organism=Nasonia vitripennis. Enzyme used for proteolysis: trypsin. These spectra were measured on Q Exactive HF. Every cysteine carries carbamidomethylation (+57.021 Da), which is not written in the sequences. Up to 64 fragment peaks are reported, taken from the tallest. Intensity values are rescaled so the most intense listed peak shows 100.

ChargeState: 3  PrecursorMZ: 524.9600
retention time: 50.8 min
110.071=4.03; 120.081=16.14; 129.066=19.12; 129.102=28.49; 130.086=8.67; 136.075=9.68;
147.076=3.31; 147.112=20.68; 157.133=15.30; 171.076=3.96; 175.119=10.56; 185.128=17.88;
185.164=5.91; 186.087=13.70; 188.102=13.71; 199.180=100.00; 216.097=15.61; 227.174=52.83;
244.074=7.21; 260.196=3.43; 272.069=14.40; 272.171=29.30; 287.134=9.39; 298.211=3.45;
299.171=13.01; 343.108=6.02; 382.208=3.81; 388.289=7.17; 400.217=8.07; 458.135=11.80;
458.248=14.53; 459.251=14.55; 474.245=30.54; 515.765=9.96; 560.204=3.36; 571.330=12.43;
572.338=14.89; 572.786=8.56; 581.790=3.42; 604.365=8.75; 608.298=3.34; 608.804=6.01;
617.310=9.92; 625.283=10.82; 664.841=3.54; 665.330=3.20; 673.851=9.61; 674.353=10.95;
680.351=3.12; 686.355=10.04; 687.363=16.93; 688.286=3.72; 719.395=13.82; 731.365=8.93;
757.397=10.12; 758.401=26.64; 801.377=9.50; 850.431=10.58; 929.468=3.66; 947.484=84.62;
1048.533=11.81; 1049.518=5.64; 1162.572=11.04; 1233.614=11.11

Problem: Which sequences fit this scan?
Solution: ILIANTPMDTDKIK (99%)

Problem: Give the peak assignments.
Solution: 147.112 = y1 | 260.196 = y2 | 388.289 = y3 | 604.365 = y5 | 719.395 = y6 | 850.431 = y7 | 947.484 = y8 | 474.245 = y8^2 | 1048.533 = y9 | 1162.572 = y10 | 581.790 = y10^2 | 1233.614 = y11 | 617.310 = y11^2 | 673.851 = y12^2 | 227.174 = b2 | 129.102 = y1-H2O | 130.086 = y1-NH3 | 929.468 = y8-H2O | 515.765 = y9-H2O^2 | 572.786 = y10-H2O^2 | 608.298 = y11-H2O^2 | 664.841 = y12-H2O^2 | 199.180 = a2 | 157.133 = IA-CO internal | 185.128 = IA internal | 186.087 = AN internal | 188.102 = NT-CO internal | 216.097 = NT internal | 287.134 = ANT internal | 298.211 = LIA internal | 299.171 = IAN internal | 400.217 = IANT internal | 560.204 = PMDTD internal | 674.353 = y12^2 isotope

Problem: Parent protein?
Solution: T-complex protein 1 subunit beta (A0A7M7LNN9), residues 236 to 249.

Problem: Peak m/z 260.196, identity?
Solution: The m/z 260.196 peak is y2, meaning the last 2 residues (IK), charge 1+.

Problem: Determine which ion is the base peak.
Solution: The m/z 199.180 peak is a2, meaning the first 2 residues (IL), charge 1+, minus CO.

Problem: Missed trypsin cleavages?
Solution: 1, after K12.